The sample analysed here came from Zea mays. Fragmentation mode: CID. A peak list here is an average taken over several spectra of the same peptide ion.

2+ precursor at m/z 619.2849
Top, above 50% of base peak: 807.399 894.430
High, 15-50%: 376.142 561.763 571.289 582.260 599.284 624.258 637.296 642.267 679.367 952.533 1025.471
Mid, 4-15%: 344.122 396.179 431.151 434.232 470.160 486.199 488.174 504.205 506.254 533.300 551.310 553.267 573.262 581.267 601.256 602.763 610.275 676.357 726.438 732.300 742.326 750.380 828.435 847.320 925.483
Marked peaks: 506.254 = y4 | 637.296 = y5 +M | 750.380 = y6 +I | 807.399 = y7 +G | 894.430 = y8 +S | 1025.471 = y9 +M | 561.763 = y10²⁺ +P | 344.122 = b3 +DPM | 431.151 = b4 +S | 488.174 = b5 +G | 601.256 = b6 +I | 732.300 = b7 +M | 847.320 = b8 +D | 470.160 = b5-H2O | 573.262 = a6 | 610.275 = prec-H2O²⁺
Top hit: DPMSGIMDLMK 99%
PTMs: none; Calculated mass: 1236.5553 Da; Explained intensity: 52%; Bonds covered: 8 of 10